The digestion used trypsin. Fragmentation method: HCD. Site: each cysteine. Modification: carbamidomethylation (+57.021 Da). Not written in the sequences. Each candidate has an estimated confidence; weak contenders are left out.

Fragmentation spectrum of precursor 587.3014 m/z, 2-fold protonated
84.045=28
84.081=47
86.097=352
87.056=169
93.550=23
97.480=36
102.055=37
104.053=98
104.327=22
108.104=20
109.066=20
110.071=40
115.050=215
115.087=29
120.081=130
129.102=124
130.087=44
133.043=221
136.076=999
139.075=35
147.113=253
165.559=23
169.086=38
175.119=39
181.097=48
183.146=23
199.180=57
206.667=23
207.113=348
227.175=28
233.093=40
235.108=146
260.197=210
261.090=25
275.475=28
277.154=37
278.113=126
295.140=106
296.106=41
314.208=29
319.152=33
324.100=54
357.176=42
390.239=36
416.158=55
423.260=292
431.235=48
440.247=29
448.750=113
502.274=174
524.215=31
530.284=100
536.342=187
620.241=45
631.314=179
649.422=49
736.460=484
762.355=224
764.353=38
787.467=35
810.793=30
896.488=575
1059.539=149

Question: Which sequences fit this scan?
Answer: [Carbamyl]-AYCSILYLK (secure, 99%)

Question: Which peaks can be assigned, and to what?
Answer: 84.081: immonium K-NH3 | 86.097: immonium L/I | 87.056: a1 | 115.050: b1 | 129.102: y1-H2O | 130.087: y1-NH3 | 133.043: immonium C(cam) | 136.076: immonium Y | 147.113: y1 | 199.180: int. IL-CO | 227.175: int. IL | 260.197: y2 | 277.154: int. LY | 278.113: b2 | 296.106: int. YC-CO | 314.208: int. SIL | 324.100: int. YC | 390.239: int. ILY | 423.260: y3 | 448.750: y7++ | 524.215: int. YCSI | 530.284: y8++ | 536.342: y4 | 620.241: b5-H2O | 649.422: y5 | 736.460: y6 | 896.488: y7 | 1059.539: y8

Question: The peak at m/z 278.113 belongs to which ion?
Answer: m/z 278.113 is identified as b2, representing the first 2 residues (AY), charge 1+.

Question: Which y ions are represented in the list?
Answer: y1, y2, y3, y4, y5, y6, y7 and y8.

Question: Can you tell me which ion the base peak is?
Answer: The identity of the m/z 136.076 peak is immonium Y: the immonium ion of tyrosine.